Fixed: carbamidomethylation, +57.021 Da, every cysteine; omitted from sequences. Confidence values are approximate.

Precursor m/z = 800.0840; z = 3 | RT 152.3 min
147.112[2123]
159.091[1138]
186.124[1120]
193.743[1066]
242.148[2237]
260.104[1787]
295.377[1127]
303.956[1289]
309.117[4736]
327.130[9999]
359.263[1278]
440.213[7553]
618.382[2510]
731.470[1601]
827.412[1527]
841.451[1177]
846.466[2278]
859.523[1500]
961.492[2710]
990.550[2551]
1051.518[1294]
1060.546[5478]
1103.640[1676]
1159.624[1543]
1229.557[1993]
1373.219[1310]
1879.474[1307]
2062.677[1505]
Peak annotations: 147.11 y1 | 159.09 imm W | 359.26 y3 | 618.38 y6 | 731.47 y7 | 859.52 y8 | 990.55 y9 | 1103.64 y10
Assignment: QGWSSAYSIESVIMQISATLVK, strong
Modifications: none | Chemical formula: C107H172N26O34S | Precursor error: +2.2 ppm | Protein: Ubiquitin-conjugating enzyme E2 Q1 (UBE2Q1, Q7Z7E8) | Protein positions: 358-379 | Species: Homo sapiens | Measured neutral mass: 2397.230 Da | Residues whose order the peaks leave open: Q1-V12, S17-T19, L20-V21

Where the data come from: The sample derives from Homo sapiens. The sample: material: primary meningeal cells; extract: tryptic digest, total proteome. Proteolysis was carried out with trypsin. Mass spectrometer used: Q Exactive HF.